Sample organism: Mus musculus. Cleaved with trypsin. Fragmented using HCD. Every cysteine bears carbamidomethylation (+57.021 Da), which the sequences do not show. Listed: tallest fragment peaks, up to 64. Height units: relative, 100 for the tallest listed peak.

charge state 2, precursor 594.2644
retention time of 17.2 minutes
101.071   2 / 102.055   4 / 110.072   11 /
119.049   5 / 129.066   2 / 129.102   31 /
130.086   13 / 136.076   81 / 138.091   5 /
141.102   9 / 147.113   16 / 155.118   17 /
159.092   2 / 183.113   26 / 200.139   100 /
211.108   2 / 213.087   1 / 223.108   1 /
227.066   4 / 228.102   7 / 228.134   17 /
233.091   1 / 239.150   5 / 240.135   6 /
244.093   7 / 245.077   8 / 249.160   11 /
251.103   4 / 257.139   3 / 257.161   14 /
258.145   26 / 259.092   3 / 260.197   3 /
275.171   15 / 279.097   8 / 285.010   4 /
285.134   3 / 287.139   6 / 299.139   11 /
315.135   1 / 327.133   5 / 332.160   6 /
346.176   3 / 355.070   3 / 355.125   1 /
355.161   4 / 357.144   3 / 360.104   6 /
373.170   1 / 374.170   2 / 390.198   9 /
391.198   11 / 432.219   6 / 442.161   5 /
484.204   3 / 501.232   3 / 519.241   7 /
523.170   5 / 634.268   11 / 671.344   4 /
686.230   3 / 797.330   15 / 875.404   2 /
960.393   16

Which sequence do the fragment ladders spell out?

With m/z 594.2644 and charge 2+, the precursor has a neutral mass of 1186.514 Da.

y ladder, starting at 19.018 for water plus a proton, read from the C-terminus:
y1 147.113: +128.095 = K
y2 275.171: +128.058 = Q
y3 390.198: +115.027 = D
y4 519.241: +129.043 = E
y5 634.268: +115.027 = D
y6 797.330: +163.062 = Y
y7 960.393: +163.063 = Y
What is left from the last y ion to MH+: 227.13 = tentatively A + R, or L/I + N, or Q + V, order unknown

b fragments, read from the N-terminus, starting with one proton (1.007):
b2 228.134: +227.127 = tentatively A + R, or L/I + N, or Q + V, order unknown
b3 391.198: +163.064 = Y

Result: [227.127 Da]YYDEDQK, incomplete where a mass is shown.

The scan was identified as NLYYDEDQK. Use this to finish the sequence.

NL accounts for the 227.127 gap (calc. 227.127).
Peptide mass: 1186.514 Da (calculated).

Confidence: 0.99
Peak annotations:
* 101.07 = imm. Q
* 102.06 = imm. E
* 129.10 = y1-H2O
* 130.09 = y1-NH3
* 136.08 = imm. Y
* 147.11 = y1
* 200.14 = a2
* 211.11 = b2-NH3
* 227.07 = internal-DE-H2O
* 228.13 = b2
* 244.09 = internal-DQ
* 245.08 = internal-DE
* 251.10 = internal-YD-CO
* 257.16 = y2-H2O
* 258.15 = y2-NH3
* 275.17 = y2
* 279.10 = internal-YD
* 299.14 = internal-YY-CO
* 327.13 = internal-YY
* 360.10 = internal-DED
* 373.17 = y3-NH3
* 374.17 = b3-NH3
* 390.20 = y3
* 391.20 = b3
* 442.16 = internal-YYD
* 501.23 = y4-H2O
* 519.24 = y4
* 523.17 = internal-YDED
* 634.27 = y5
* 797.33 = y6
* 960.39 = y7